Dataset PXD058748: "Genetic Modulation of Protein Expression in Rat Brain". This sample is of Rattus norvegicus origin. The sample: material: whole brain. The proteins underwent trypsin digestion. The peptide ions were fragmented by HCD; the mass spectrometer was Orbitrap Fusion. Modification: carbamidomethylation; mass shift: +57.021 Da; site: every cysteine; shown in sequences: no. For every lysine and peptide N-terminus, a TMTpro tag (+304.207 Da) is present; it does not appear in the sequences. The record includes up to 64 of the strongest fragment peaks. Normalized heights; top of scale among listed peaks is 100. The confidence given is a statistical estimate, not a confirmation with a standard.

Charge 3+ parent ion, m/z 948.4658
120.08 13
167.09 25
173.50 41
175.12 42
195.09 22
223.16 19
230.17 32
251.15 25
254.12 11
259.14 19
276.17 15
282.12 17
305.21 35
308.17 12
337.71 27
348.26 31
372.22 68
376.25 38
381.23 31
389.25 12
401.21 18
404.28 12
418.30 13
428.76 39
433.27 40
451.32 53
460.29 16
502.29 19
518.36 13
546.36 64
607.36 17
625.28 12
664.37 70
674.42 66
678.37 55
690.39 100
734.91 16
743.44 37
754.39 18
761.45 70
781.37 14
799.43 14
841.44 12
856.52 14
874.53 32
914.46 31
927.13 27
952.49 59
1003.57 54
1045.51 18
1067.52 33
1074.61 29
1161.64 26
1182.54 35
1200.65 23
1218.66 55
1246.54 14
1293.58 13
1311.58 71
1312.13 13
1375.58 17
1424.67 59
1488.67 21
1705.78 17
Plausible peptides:
* AGLQSLEASGHLEDDFDM[+15.9949]FALTR, 99%
Elemental formula: C117[13C]7H192N30[15N]2O42S; Mass error: -0.4 ppm; Share of listed intensity explained: 78%; Bond coverage: 20 of 22; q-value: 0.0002; Neutral mass: 2842.376 Da
Interpreted peaks:
imm. F 120.08
internal-GH-CO 167.09
y1+ 175.12
internal-GH 195.09
internal-HL-CO 223.16
internal-HL 251.15
y2-NH3+ 259.14
y2+ 276.17
internal-SGH 282.12
cleaved tag 305.21
internal-GHL 308.17
a1+ 348.26
y3-NH3+ 372.22
b1+ 376.25
y3+ 389.25
b2+ 433.27
y4+ 460.29
a3+ 518.36
b3+ 546.36
y5+ 607.36
b4+ 674.42
b11++ 678.37
y6-CH4SO+ 690.39
b12++ 734.91
b5-H2O+ 743.44
y6+ 754.39
b5+ 761.45
b13++ 799.43
b6-H2O+ 856.52
b6+ 874.53
b15++ 914.46
p-CH4SO+++ 927.13
y8-CH4SO+ 952.49
b7+ 1003.57
b17++ 1045.51
y9-CH4SO+ 1067.52
b8+ 1074.61
b9+ 1161.64
y10-CH4SO+ 1182.54
b10-H2O+ 1200.65
b10+ 1218.66
y10+ 1246.54
y11-CH4SO+ 1311.58
y11+ 1375.58
y12-CH4SO+ 1424.67
y12+ 1488.67
y15-CH4SO+ 1705.78